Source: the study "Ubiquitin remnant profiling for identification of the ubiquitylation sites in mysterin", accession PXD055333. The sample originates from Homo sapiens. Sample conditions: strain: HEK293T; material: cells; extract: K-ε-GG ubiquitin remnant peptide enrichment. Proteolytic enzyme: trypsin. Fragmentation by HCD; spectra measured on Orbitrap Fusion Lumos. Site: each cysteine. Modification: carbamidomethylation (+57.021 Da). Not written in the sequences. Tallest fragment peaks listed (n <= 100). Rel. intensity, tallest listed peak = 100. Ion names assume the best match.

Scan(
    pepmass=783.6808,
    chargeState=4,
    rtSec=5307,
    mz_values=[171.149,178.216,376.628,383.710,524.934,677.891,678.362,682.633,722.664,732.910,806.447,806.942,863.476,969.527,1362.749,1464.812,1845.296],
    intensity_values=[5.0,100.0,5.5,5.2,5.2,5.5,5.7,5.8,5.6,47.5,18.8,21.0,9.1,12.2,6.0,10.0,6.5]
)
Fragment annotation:
969.527  y8
1464.812  y12
732.910  y12++
806.447  y13++ +F
171.149  a2
806.942  y13++ iso1
ID: VVPINTPTAAVDQTLFPGK(+114.04)VHSLSWALR
Confidence in the match: 60%
Could also be: another sequence or form (40%)
Observed mass: 3130.694 Da